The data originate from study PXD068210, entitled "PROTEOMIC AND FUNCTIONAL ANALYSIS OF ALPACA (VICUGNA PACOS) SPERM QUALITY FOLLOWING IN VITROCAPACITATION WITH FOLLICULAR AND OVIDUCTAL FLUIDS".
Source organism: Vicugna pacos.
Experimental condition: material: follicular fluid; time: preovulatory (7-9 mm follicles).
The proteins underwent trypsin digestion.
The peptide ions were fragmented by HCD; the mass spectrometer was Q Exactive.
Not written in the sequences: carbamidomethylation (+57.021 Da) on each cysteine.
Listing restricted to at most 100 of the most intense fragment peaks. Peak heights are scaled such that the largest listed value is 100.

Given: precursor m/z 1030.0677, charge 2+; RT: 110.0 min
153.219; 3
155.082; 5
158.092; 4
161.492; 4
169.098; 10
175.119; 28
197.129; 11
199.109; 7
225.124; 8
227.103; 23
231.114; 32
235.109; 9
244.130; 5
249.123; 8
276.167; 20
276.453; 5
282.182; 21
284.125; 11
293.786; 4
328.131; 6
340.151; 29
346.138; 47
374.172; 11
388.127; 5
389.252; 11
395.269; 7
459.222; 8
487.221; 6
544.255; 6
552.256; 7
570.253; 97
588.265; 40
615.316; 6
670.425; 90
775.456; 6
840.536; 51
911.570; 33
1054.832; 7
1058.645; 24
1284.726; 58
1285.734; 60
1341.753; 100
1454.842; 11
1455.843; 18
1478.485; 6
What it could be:
#1 QLDFTLGPEFAGLPALITR (prob. 99%)
Modifications: none | Molecular formula: C96H151N23O27 | Calculated monoisotopic mass: 2058.1150 Da | Mass error: +2.8 ppm | Explained intensity: 76% | Protein match: Maltase-glucoamylase isoform X1 (MGAM, A0ABM5DHN1) | Observed mass: 2058.121 Da | Order not shown by the fragments: Q1-T5, P8-E9, G12-L13, P14-L16
Fragment ions: int GP (155.08); y1-NH3+ (158.09); int PA (169.10); y1+ (175.12); int PE-CO (199.11); b2-NH3+ (225.12); int PE (227.10); int FT-H2O (231.11); int FT (249.12); y2+ (276.17); int LPA (282.18); int GPE (284.13); b3-NH3+ (340.15); int PEF (374.17); y3+ (389.25); int LPAL (395.27); b4-NH3+ (487.22); b5-NH3+ (588.27); int PEFAGL (615.32); y6+ (670.43); y8+ (840.54); y9+ (911.57); y10+ (1058.65); y12+ (1284.73); y12+ 13C (1285.73); y13+ (1341.75); y14+ (1454.84); y14+ 13C (1455.84)